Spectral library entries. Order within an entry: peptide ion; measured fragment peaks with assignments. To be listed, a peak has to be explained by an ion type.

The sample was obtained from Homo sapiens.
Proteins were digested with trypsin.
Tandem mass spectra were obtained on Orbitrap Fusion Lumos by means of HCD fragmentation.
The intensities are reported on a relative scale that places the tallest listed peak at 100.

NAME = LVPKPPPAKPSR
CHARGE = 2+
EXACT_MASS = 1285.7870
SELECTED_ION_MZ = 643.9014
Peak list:
peak_mz=175.120 | h=4 | ion=y1
peak_mz=185.166 | h=10 | ion=a2
peak_mz=195.114 | h=2 | ion=PP internal
peak_mz=213.161 | h=4 | ion=b2
peak_mz=226.156 | h=48 | ion=PK internal
peak_mz=325.225 | h=1 | ion=VPK internal
peak_mz=328.200 | h=5 | ion=y6++
peak_mz=359.206 | h=2 | ion=y3
peak_mz=376.726 | h=14 | ion=y7++
peak_mz=425.253 | h=100 | ion=y8++
peak_mz=489.301 | h=3 | ion=y9++
peak_mz=491.301 | h=1 | ion=PPPAK internal
peak_mz=537.828 | h=31 | ion=y10++
peak_mz=587.362 | h=2 | ion=y11++
peak_mz=655.392 | h=8 | ion=y6
peak_mz=752.445 | h=13 | ion=y7
peak_mz=832.473 | h=2 | ion=y8-NH3
peak_mz=849.498 | h=76 | ion=y8
peak_mz=977.593 | h=4 | ion=y9
peak_mz=1074.646 | h=19 | ion=y10
Estimated probability: 99%

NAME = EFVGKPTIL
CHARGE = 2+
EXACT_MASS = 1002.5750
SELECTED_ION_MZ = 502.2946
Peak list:
peak_mz=120.081 | h=27 | ion=immonium F
peak_mz=132.102 | h=57 | ion=y1
peak_mz=245.187 | h=13 | ion=y2
peak_mz=249.124 | h=100 | ion=a2
peak_mz=259.109 | h=19 | ion=b2-H2O
peak_mz=277.119 | h=32 | ion=b2
peak_mz=285.194 | h=12 | ion=VGK internal
peak_mz=294.182 | h=17 | ion=PTI-H2O internal
peak_mz=312.193 | h=17 | ion=PTI internal
peak_mz=358.178 | h=11 | ion=b3-H2O
peak_mz=364.240 | h=5 | ion=y7++
peak_mz=376.187 | h=5 | ion=b3
peak_mz=384.226 | h=14 | ion=GKPT internal
peak_mz=425.279 | h=5 | ion=y4-H2O
peak_mz=440.288 | h=6 | ion=KPTI internal
peak_mz=443.289 | h=62 | ion=y4
peak_mz=571.384 | h=8 | ion=y5
peak_mz=628.406 | h=77 | ion=y6
peak_mz=727.475 | h=46 | ion=y7
peak_mz=741.397 | h=29 | ion=b7-H2O
peak_mz=759.409 | h=6 | ion=b7
peak_mz=854.481 | h=14 | ion=b8-H2O
Estimated probability: 99%

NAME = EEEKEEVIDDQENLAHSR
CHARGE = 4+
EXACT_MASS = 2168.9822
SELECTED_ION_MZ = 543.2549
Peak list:
peak_mz=175.119 | h=25 | ion=y1
peak_mz=231.099 | h=16 | ion=a2
peak_mz=241.083 | h=19 | ion=b2-H2O
peak_mz=262.152 | h=44 | ion=y2
peak_mz=399.212 | h=46 | ion=y3
peak_mz=468.738 | h=15 | ion=y8-H2O++
peak_mz=469.232 | h=23 | ion=y8-NH3++
peak_mz=470.249 | h=60 | ion=y4
peak_mz=477.740 | h=12 | ion=y8++
peak_mz=498.222 | h=14 | ion=b4-H2O
peak_mz=535.259 | h=18 | ion=y9++
peak_mz=583.334 | h=26 | ion=y5
peak_mz=583.766 | h=25 | ion=y10-H2O++
peak_mz=584.256 | h=13 | ion=y10-NH3++
peak_mz=592.771 | h=100 | ion=y10++
peak_mz=627.266 | h=29 | ion=b5-H2O
peak_mz=649.313 | h=33 | ion=y11++
peak_mz=697.378 | h=37 | ion=y6
peak_mz=756.309 | h=69 | ion=b6-H2O
peak_mz=774.318 | h=16 | ion=b6
peak_mz=808.411 | h=12 | ion=y7-H2O
peak_mz=826.419 | h=28 | ion=y7
peak_mz=855.378 | h=60 | ion=b7-H2O
peak_mz=873.384 | h=20 | ion=b7
Estimated probability: 99%

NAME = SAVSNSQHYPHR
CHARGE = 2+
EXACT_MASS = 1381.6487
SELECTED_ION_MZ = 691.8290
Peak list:
peak_mz=131.082 | h=16 | ion=a2
peak_mz=158.093 | h=3 | ion=y1-NH3
peak_mz=159.077 | h=21 | ion=b2
peak_mz=175.119 | h=33 | ion=y1
peak_mz=187.108 | h=3 | ion=VS internal
peak_mz=202.083 | h=5 | ion=SN internal
peak_mz=258.146 | h=12 | ion=b3
peak_mz=312.179 | h=6 | ion=y2
peak_mz=327.167 | h=4 | ion=b4-H2O
peak_mz=345.178 | h=5 | ion=b4
peak_mz=391.220 | h=3 | ion=y3-H2O
peak_mz=392.206 | h=6 | ion=y3-NH3
peak_mz=409.232 | h=100 | ion=y3
peak_mz=419.211 | h=3 | ion=y6++
peak_mz=462.727 | h=6 | ion=y7++
peak_mz=519.747 | h=6 | ion=y8++
peak_mz=554.753 | h=7 | ion=y9-NH3++
peak_mz=563.267 | h=14 | ion=y9++
peak_mz=572.296 | h=39 | ion=y4
peak_mz=612.801 | h=9 | ion=y10++
peak_mz=674.319 | h=4 | ion=b7
peak_mz=682.831 | h=3 | ion=precursor-H2O++
peak_mz=683.323 | h=17 | ion=precursor-NH3++
peak_mz=709.357 | h=37 | ion=y5
peak_mz=783.377 | h=4 | ion=a8
peak_mz=811.372 | h=7 | ion=b8
peak_mz=837.413 | h=11 | ion=y6
peak_mz=924.447 | h=27 | ion=y7
peak_mz=946.448 | h=5 | ion=a9
peak_mz=957.404 | h=6 | ion=b9-NH3
peak_mz=974.438 | h=15 | ion=b9
peak_mz=1038.490 | h=9 | ion=y8
peak_mz=1108.500 | h=6 | ion=y9-NH3
peak_mz=1125.523 | h=26 | ion=y9
peak_mz=1224.588 | h=4 | ion=y10
Estimated probability: 99%

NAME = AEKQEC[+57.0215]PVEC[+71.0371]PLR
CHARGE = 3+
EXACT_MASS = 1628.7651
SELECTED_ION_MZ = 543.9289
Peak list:
peak_mz=133.044 | h=11 | ion=immonium C(cam)
peak_mz=169.134 | h=30 | ion=PV-CO internal
peak_mz=173.093 | h=19 | ion=a2
peak_mz=175.120 | h=15 | ion=y1
peak_mz=193.133 | h=3 | ion=y3++
peak_mz=197.129 | h=7 | ion=PV internal
peak_mz=201.088 | h=12 | ion=b2
peak_mz=258.092 | h=2 | ion=C[+57.0215]P internal
peak_mz=258.110 | h=3 | ion=QE internal
peak_mz=290.081 | h=2 | ion=EC[+57.0215] internal
peak_mz=326.173 | h=3 | ion=PVE internal
peak_mz=368.231 | h=7 | ion=y3-NH3
peak_mz=373.662 | h=7 | ion=b6++
peak_mz=385.258 | h=25 | ion=y3
peak_mz=386.206 | h=3 | ion=EKQ internal
peak_mz=418.141 | h=4 | ion=QEC[+57.0215] internal
peak_mz=422.189 | h=4 | ion=b7++
peak_mz=442.739 | h=17 | ion=y7++
peak_mz=457.243 | h=6 | ion=b4
peak_mz=546.237 | h=11 | ion=KQEC[+57.0215] internal
peak_mz=559.305 | h=47 | ion=y4
peak_mz=586.285 | h=9 | ion=b5
peak_mz=670.337 | h=10 | ion=y5-H2O
peak_mz=688.348 | h=100 | ion=y5
peak_mz=715.356 | h=8 | ion=y11++
peak_mz=728.307 | h=3 | ion=b6-H2O
peak_mz=729.291 | h=6 | ion=b6-NH3
peak_mz=746.318 | h=27 | ion=b6
peak_mz=787.417 | h=18 | ion=y6
peak_mz=884.469 | h=41 | ion=y7
peak_mz=942.440 | h=2 | ion=b8
peak_mz=1173.538 | h=3 | ion=y9
Estimated probability: 90%